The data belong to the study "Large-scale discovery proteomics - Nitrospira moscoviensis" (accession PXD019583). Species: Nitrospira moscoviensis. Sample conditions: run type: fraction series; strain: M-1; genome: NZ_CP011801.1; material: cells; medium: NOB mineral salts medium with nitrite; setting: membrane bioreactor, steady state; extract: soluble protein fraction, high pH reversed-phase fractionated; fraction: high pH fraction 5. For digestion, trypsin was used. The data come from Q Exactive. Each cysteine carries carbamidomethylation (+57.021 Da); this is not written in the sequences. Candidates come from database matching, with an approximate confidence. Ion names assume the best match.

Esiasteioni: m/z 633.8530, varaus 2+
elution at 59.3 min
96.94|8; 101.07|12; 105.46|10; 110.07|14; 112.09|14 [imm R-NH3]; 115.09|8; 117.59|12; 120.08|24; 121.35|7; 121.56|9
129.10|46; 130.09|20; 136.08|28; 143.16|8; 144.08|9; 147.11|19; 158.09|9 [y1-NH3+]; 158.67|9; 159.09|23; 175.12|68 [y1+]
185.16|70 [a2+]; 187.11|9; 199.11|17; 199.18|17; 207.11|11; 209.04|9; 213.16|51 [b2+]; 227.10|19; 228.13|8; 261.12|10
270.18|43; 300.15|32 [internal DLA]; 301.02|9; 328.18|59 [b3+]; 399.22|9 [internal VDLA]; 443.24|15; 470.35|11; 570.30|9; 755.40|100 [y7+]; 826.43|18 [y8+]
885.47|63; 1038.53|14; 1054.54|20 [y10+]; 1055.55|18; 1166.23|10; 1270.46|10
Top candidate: LVDLAPSLPADR
Confidence in the match: fairly high, 90%
Mods: none; Elemental formula: C56H95N15O18; Calculated mass: 1265.6980 Da; Matched intensity: 44%; Bonds covered: 5 of 11; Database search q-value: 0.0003; From protein: Glycoside hydrolase, family 57 (NITMOv2_3743, A0A0K2GH10); Residues: 472-483; Species: Nitrospira moscoviensis; Precursor neutral mass: 1265.691 Da